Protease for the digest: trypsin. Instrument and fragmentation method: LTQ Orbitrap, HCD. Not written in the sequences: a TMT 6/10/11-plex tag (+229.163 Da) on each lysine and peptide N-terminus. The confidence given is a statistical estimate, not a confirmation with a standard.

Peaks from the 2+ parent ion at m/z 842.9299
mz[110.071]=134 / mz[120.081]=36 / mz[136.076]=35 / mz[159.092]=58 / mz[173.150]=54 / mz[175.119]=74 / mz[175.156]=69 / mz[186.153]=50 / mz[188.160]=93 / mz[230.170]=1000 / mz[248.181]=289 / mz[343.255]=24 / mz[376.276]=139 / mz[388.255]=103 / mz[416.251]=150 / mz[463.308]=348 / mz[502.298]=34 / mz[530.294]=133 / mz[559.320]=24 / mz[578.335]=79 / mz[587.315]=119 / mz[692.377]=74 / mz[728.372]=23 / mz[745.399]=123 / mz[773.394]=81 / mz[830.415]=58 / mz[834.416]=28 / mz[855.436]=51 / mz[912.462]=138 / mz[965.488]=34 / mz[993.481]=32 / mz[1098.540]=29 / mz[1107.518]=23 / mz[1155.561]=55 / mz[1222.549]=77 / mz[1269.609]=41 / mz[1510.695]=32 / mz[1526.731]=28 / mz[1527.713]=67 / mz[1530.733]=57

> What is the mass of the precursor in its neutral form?
1683.845 Da = 2 × (m/z − 1.00728).

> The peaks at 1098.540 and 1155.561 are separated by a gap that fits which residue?
For a gap of 57.021, the match is glycine (G), with residue mass 57.021.

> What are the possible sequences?
WNGWGYNDSK (99%)

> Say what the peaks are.
136.076 [Y immonium] | 159.092 [W immonium] | 230.170 [whole tag] | 376.276 [y1] | 388.255 [a1] | 416.251 [b1] | 463.308 [y2] | 502.298 [a2] | 530.294 [b2] | 559.320 [a3] | 578.335 [y3] | 587.315 [b3] | 692.377 [y4] | 745.399 [a4] | 773.394 [b4] | 830.415 [b5] | 834.416 [p-NH3++] | 855.436 [y5] | 912.462 [y6] | 965.488 [a6] | 993.481 [b6] | 1098.540 [y7] | 1107.518 [b7] | 1155.561 [y8] | 1222.549 [b8] | 1269.609 [y9]

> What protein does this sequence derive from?
Alkyldihydroxyacetonephosphate synthase, peroxisomal (AGPS, O00116), residues 93 to 102.

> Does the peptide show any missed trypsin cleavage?
Count: 0.